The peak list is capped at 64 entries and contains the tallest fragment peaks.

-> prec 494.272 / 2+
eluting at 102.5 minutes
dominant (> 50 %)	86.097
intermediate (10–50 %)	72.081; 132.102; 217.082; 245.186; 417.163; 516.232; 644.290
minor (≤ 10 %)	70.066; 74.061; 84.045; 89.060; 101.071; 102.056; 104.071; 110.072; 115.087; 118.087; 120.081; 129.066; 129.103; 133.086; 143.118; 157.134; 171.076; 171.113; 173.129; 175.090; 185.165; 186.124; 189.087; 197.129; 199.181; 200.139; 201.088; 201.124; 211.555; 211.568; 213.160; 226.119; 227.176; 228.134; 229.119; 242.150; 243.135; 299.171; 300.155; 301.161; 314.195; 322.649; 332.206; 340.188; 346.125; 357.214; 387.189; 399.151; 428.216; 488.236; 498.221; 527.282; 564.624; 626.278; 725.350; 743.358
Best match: SEEAVQVLL 50%; SEEAVQVLI 50%
I/L variants: identical fragment masses.
Fragment assignments (best match):
  86.097 imm. L/I
  132.102 y1
  72.081 imm. V
  245.186 y2
  516.232 b5
  417.163 b4
  644.290 b6
  217.082 b2
  189.087 a2
  143.118 int(AV-CO)
  101.071 imm. Q
  299.171 int(AVQ)
  228.134 int(VQ)
  743.358 b7
  346.125 b3
  171.113 int(AV)
  84.045 imm. E-H2O
  626.278 b6-H2O
  227.176 y2-H2O
  498.221 b5-H2O
  213.160 int(VL)
  488.236 a5
  185.165 int(VL-CO)
  300.155 int(EAV)
  200.139 int(VQ-CO)
  399.151 b4-H2O
  725.350 b7-H2O
  428.216 int(EAVQ)
  102.056 imm. E
  201.088 int(EA)

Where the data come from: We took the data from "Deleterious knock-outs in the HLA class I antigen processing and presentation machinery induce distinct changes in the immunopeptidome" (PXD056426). The sample material stems from Homo sapiens. Conditions of this sample: strain: HAP1; material: cultured cells; extract: HLA class I immunopeptides (W6/32 immunoprecipitation). Sample preparation did not include digestion with a protease. Acquisition details: instrument Q Exactive HF, fragmentation HCD.